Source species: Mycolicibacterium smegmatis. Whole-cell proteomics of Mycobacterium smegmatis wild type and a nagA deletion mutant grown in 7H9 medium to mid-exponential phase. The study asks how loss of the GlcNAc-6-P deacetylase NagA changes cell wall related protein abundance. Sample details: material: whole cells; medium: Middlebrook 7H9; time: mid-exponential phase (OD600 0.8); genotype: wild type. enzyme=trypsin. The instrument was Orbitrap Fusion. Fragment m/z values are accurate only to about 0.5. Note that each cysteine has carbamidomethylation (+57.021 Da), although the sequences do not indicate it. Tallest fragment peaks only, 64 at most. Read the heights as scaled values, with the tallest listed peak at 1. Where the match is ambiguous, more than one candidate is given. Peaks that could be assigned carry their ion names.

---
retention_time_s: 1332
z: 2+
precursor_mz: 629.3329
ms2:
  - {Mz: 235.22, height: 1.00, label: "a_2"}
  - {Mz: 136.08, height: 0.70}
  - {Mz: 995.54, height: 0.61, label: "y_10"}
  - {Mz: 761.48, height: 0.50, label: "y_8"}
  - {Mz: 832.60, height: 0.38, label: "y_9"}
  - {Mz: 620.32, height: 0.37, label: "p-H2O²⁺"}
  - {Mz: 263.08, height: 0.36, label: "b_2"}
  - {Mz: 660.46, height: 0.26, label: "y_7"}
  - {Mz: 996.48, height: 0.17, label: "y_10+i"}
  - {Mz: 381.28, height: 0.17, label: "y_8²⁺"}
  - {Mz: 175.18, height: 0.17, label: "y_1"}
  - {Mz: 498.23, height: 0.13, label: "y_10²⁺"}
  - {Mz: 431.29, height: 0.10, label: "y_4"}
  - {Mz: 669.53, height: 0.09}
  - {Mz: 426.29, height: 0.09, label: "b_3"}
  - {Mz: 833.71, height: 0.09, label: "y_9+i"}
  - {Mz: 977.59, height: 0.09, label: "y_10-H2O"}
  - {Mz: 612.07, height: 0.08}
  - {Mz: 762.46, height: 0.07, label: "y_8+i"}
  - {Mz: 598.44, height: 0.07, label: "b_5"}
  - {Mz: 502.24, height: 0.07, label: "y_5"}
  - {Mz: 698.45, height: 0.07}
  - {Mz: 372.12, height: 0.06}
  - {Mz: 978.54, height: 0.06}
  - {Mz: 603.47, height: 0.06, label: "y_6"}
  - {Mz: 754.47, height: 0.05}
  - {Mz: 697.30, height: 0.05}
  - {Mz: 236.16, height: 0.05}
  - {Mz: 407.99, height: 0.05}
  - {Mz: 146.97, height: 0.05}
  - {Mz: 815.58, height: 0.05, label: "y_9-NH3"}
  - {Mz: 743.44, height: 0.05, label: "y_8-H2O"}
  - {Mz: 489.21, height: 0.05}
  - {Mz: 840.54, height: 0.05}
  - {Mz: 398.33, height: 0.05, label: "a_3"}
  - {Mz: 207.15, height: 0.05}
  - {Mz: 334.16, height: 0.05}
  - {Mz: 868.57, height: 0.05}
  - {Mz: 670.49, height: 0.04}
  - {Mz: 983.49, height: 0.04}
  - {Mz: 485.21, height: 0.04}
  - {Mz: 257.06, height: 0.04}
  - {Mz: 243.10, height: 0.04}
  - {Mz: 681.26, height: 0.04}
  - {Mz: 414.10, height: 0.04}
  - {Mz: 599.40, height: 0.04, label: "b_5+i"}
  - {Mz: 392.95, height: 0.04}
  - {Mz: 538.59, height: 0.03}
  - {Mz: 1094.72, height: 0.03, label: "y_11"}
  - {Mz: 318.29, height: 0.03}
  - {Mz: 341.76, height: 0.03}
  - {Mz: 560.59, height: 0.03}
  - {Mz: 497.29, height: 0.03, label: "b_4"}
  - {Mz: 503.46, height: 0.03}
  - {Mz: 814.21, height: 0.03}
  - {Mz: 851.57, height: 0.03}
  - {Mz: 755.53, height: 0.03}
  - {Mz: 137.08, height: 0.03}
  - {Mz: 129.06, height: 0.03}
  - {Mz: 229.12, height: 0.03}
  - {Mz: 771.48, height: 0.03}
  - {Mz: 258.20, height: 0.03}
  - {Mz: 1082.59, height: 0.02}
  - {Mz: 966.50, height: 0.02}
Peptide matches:
#1 YVYATGTAAGKR (confidence 99%)
Molecular formula: C56H88N16O17
Share of listed intensity explained: 68%
Backbone bonds with an ion: 9 of 11
Protein's organism: Mycolicibacterium smegmatis
Order not fixed by the main ion series: A9-K11